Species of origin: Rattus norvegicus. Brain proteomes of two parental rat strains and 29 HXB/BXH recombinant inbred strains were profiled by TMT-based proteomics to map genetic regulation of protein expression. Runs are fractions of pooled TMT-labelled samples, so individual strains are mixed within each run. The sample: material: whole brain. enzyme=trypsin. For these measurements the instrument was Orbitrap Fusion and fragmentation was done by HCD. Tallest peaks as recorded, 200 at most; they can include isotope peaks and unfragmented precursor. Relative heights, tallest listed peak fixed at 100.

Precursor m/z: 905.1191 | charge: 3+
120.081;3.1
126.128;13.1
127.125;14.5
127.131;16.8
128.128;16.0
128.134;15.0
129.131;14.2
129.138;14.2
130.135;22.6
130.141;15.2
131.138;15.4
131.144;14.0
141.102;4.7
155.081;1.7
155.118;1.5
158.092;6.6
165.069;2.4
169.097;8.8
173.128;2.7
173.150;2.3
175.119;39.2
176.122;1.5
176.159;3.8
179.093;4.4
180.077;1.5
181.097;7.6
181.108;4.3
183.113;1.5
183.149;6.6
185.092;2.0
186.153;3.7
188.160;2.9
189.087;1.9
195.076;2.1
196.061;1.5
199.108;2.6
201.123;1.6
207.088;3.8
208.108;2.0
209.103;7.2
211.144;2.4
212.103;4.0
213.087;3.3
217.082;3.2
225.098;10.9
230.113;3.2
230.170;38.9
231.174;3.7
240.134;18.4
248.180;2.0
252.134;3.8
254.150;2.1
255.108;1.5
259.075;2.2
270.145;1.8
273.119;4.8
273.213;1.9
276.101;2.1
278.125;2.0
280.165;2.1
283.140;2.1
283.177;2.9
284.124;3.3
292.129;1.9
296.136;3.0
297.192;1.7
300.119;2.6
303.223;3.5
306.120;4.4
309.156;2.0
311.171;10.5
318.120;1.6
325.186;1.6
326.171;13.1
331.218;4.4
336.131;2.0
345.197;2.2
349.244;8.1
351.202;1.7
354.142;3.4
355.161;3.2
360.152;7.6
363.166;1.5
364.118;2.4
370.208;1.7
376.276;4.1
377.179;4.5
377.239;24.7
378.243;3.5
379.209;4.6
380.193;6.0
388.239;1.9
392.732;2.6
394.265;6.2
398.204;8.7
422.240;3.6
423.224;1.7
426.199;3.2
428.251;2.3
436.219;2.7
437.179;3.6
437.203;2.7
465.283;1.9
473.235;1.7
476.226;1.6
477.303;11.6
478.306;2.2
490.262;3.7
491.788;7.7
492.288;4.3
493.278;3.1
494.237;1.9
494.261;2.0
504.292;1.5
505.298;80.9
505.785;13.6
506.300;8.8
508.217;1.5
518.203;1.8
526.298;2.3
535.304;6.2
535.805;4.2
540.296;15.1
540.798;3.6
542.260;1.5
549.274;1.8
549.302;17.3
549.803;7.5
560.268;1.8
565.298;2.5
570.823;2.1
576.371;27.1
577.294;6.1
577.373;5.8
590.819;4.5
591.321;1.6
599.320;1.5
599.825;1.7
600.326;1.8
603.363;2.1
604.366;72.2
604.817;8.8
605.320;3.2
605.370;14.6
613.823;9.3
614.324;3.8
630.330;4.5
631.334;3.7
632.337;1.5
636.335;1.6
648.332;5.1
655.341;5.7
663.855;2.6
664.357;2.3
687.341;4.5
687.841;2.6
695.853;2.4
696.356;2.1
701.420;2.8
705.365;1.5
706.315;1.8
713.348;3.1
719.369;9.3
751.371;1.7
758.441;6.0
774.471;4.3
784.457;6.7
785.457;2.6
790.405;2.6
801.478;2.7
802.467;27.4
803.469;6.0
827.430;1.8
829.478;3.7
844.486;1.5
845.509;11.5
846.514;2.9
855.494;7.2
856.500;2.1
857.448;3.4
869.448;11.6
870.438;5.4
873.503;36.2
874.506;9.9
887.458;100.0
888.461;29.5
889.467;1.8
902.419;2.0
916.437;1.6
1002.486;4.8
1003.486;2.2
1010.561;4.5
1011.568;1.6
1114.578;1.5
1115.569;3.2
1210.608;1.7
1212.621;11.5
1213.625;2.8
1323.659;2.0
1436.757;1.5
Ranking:
* [TMT6plex]-FQVPTAHSEM[Oxidation]QPLDPAAASISDR - 0.99
Mods: a TMT 6/10/11-plex tag on the N-terminus and oxidation on M10 | Theoretical neutral mass: 2712.3380 Da | Precursor error: -0.9 ppm | Intensity explained: 83% | Bonds covered: 21 of 22 | Protein: Family with sequence similarity 219, member A (Fam219a, D4AAI7) | Residues: 8-30 | Protein's organism: Rattus norvegicus
Fragment assignments:
175.119 y1
377.179 y3
490.262 y4
577.294 y5
648.332 y6
719.369 y7
790.405 y8
887.458 y9
1002.486 y10
1115.569 y11
1212.621 y12
377.239 b1
505.298 b2
604.366 b3
701.420 b4
802.467 b5
873.503 b6
1010.561 b7
505.785 b7²⁺
549.302 b8²⁺
613.823 b9²⁺
687.341 b10²⁺
751.371 b11²⁺
158.092 y1-NH3
273.119 y2-NH3
360.152 y3-NH3
473.235 y4-NH3
560.268 y5-NH3
869.448 y9-H2O
870.438 y9-NH3
1323.659 y13-NH3
784.457 b5-H2O
855.494 b6-H2O
540.296 b8-H2O²⁺
604.817 b9-H2O²⁺
349.244 a1
477.303 a2
576.371 a3
774.471 a5
845.509 a6
141.102 int(PA-CO)
169.097 int(PA)
173.128 int(SI-CO)
181.097 int(PT-H2O)
181.108 int(AH-CO)
183.113 int(SI-H2O)
183.149 int(PL-CO)
185.092 int(DP-CO)
189.087 int(SE-CO)
199.108 int(PT)
201.123 int(SI)
207.088 int(HS-H2O)
209.103 int(AH)
211.144 int(PL)
212.103 int(AAS-H2O)
213.087 int(DP)
217.082 int(SE)
225.098 int(HS)
230.113 int(AAS)
240.134 int(PAA)
252.134 int(PTA-H2O)
270.145 int(PTA)
276.101 int(M[Oxidation]Q)
278.125 int(AHS-H2O)
284.124 int(DPA)
296.136 int(AHS)
311.171 int(PAAA)
325.186 int(QVP)
326.171 int(PLD)
336.131 int(HSE-H2O)
354.142 int(HSE)
355.161 int(DPAA)
364.118 int(SEM[Oxidation])
398.204 int(PAAAS)
423.224 int(PLDP)
494.237 int(PTAHS)
494.261 int(PLDPA)
565.298 int(PLDPAA)
120.081 imm F
230.170 whole tag
126.128 reporter
127.125 reporter
127.131 reporter
128.128 reporter
128.134 reporter
129.131 reporter
129.138 reporter
130.135 reporter
130.141 reporter
131.138 reporter
131.144 reporter
176.122 y1 M+1
231.174 whole tag M+1
378.243 b1 M+1
478.306 a2 M+1
506.300 b2 M+1
540.798 b8-H2O²⁺ M+1
549.803 b8²⁺ M+1
577.373 a3 M+1
605.320 b9-H2O²⁺ M+1
605.370 b3 M+1
614.324 b9²⁺ M+1
687.841 b10²⁺ M+1
785.457 b5-H2O M+1
803.469 b5 M+1
846.514 a6 M+1
856.500 b6-H2O M+1
874.506 b6 M+1
888.461 y9 M+1
889.467 y9 M+2
1003.486 y10 M+1
1011.568 b7 M+1
1213.625 y12 M+1